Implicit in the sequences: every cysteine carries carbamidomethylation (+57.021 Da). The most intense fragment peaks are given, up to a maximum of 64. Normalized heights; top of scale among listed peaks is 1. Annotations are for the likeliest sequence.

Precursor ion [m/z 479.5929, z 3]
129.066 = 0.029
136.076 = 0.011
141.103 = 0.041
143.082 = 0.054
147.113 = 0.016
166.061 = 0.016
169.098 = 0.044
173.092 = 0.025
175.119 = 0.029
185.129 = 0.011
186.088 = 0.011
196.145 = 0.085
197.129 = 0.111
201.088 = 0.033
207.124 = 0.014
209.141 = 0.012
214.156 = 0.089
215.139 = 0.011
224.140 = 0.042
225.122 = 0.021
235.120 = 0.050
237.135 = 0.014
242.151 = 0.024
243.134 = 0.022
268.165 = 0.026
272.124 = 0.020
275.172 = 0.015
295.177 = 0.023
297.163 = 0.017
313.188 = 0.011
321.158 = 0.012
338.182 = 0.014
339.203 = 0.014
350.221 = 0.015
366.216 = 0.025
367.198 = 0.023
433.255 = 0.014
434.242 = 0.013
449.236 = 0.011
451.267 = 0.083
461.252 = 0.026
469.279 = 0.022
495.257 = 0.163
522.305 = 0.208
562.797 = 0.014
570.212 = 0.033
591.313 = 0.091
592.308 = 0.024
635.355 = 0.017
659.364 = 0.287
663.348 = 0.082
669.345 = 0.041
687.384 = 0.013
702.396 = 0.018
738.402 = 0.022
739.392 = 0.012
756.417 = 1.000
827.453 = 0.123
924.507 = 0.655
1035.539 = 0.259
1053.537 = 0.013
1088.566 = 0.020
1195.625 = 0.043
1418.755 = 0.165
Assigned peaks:
imm(Y) 136.076
internal-PA-CO 141.103
internal-AA 143.082
internal-PA 169.098
internal-AE-CO 173.092
y_1 175.119
internal-LA 185.129
internal-AE 201.088
internal-PH-CO 207.124
a_2 214.156
b_2-H2O 224.140
b_2-NH3 225.122
internal-PH 235.120
b_2 242.151
internal-AAE 272.124
b_3-H2O 295.177
b_3 313.188
y_2-NH3 321.158
y_2 338.182
b_4-H2O 366.216
b_4-NH3 367.198
y_3-H2O 433.255
y_3-NH3 434.242
b_9-H2O++ 449.236
y_3 451.267
b_5-H2O 495.257
y_4 522.305
y_10++ 562.797
b_6-H2O 592.308
y_5 659.364
b_7-H2O 663.348
y_6-NH3 739.392
y_6 756.417
y_7 827.453
y_8 924.507
y_9-H2O 1035.539
y_11 1195.625
Top hit: QLAAEPAPHALYR
ID confidence: firm
Could also be: none found
Mods: none
Molecular formula: C65H101N19O18
Bonds covered: 10 of 12
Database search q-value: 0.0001
Measured neutral mass: 1435.757 Da

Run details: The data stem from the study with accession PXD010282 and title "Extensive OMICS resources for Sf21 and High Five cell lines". The study covers Spodoptera frugiperda and Trichoplusia ni. Sample conditions: strain: High Five; material: cells; extract: tryptic peptides, high pH reversed-phase prefractionated; method: MaxQuant Andromeda peak list, HCD FTMS. Enzyme: trypsin. These are deconvoluted peaks, so an ion of higher charge, the precursor included, can appear at its 1+ m/z.